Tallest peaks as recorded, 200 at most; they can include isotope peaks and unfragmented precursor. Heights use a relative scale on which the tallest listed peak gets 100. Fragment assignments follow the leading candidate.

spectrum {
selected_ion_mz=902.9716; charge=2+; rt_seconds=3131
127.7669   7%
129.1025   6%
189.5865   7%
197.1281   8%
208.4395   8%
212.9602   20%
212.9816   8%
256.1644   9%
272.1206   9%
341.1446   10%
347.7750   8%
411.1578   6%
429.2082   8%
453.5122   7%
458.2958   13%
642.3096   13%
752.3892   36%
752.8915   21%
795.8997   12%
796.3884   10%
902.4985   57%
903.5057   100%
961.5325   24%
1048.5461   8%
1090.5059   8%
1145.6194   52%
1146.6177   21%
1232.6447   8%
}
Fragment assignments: [(458.2958, "y4"), (961.5325, "y9"), (1145.6194, "y11"), (1232.6447, "y12"), (752.3892, "y15 2+"), (795.8997, "y16 2+"), (129.1025, "y1-H2O"), (197.1281, "b2-H2O"), (642.3096, "b7-H2O"), (752.8915, "y15 2+ 13C"), (1146.6177, "y11 13C")]
Leading candidate: LTSPSSSPSPTGTFPTLK
Match probability: 90%
Formula: C80H129N19O28 | Backbone bonds with an ion: 6 of 17 | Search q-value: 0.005 | Organism: Bos taurus

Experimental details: Taxon: Bos taurus. Sample details: strain: German Holstein; material: kidney cortex and medulla; medium: total mixed ration, 15% crude protein. The digestion used trypsin. The mass spectrometer used for acquisition was Q Exactive HF.